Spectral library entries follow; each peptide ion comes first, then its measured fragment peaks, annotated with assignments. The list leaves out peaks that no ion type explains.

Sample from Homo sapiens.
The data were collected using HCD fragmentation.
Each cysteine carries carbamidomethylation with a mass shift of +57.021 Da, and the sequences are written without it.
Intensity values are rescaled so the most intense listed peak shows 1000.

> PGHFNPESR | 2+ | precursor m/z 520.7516
110.072; 677 = imm. H
167.094; 41 = int(GH-CO)
175.120; 117 = y1+
195.089; 142 = int(GH)
257.142; 81 = int(HF-CO)
262.153; 470 = y2+
285.137; 116 = int(HF)
292.143; 324 = b3+
342.158; 51 = int(GHF)
375.182; 58 = y6++
411.217; 99 = a4+
439.212; 131 = b4+
443.715; 914 = y7++
471.224; 42 = y4-NH3+
472.226; 344 = y8++
488.250; 455 = y4+
511.749; 174 = parent-H2O++
512.247; 197 = parent-H2O++ isotope
536.229; 65 = b5-NH3+
553.255; 118 = b5+
585.265; 67 = y5-NH3+
602.293; 602 = y5+
749.363; 1000 = y6+
779.353; 81 = b7+
886.426; 90 = y7+
943.442; 156 = y8+
Estimated confidence: high

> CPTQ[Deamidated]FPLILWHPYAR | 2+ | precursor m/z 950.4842
175.119; 60 = y1+
488.185; 95 = b4+
506.273; 287 = y4+
607.252; 104 = a5+
618.216; 51 = b5-NH3+
633.370; 59 = y10++
635.249; 202 = b5+
643.330; 173 = y5+
829.412; 183 = y6+
942.491; 291 = y7+
1055.580; 174 = y8+
1168.669; 86 = y9+
1265.713; 1000 = y10+
1412.776; 311 = y11+
Estimated confidence: high